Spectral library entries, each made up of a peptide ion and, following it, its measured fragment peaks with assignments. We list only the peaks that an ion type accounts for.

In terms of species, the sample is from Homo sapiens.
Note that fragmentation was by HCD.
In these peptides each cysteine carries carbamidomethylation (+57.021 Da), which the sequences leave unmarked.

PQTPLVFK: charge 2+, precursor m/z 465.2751
120.08	33	immonium F
129.10	31	y1-H2O
130.09	26	y1-NH3
147.11	37	y1
198.12	23	a2
226.12	100	b2
276.17	9	y2-H2O
294.18	49	y2
310.14	6	b3-NH3
310.21	6	PLV internal
312.19	7	TPL internal
327.17	31	b3
393.25	11	y3
411.26	9	TPLV internal
603.39	50	y5
618.36	9	b6-H2O
686.43	8	y6-H2O
704.43	77	y6
832.49	23	y7
How sure: almost certain

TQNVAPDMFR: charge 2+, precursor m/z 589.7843
101.07	10	immonium Q
120.08	25	immonium F
175.12	15	y1
212.10	8	b2-H2O
230.11	66	b2
344.16	21	b3
453.23	33	y3
648.28	9	y5-NH3
665.31	66	y5
736.34	80	y6
835.41	26	y7
932.43	13	y8-NH3
949.46	100	y8
How sure: almost certain

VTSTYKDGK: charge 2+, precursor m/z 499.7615
129.10	25	y1-H2O
136.08	8	immonium Y
147.11	11	y1
173.13	56	a2
183.11	10	b2-H2O
201.12	42	b2
204.13	23	y2
319.16	7	y3
399.70	18	y7^2
447.26	12	y4
490.75	7	parent-H2O^2
610.32	18	y5
711.37	22	y6
780.38	8	y7-H2O
795.39	6	b7
798.40	100	y7
881.43	5	y8-H2O
899.44	55	y8
How sure: almost certain

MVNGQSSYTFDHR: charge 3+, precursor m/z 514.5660
101.07	12	immonium Q
104.05	42	immonium M
110.07	30	immonium H
120.08	10	immonium F
136.08	32	immonium Y
172.07	10	NG internal
175.12	28	y1
186.09	9	GQ internal
203.12	97	a2
231.12	15	b2
300.13	14	NGQ internal
312.18	100	y2
574.27	22	y4
675.32	48	y5
838.38	27	y6
925.42	33	y7
1012.45	54	y8
How sure: almost certain

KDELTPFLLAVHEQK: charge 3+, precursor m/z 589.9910
110.07	14	immonium H
120.08	100	immonium F
129.10	69	y1-H2O
157.13	30	LA-CO internal
185.13	48	LA internal
217.13	36	PF-CO internal
245.08	14	DE internal
245.13	35	PF internal
257.16	15	y2-H2O
258.14	16	y2-NH3
267.11	17	HE internal
275.17	16	y2
358.21	14	PFL internal
386.20	32	y3-H2O
437.22	17	AVHE internal
523.26	33	y4-H2O
541.27	87	y4
569.29	77	b5-H2O
587.31	40	b5
640.34	56	y5
711.37	78	y6
813.41	18	b7-H2O
824.46	61	y7
831.42	49	b7
937.55	14	y8
944.50	63	b8
1181.67	17	y10
How sure: almost certain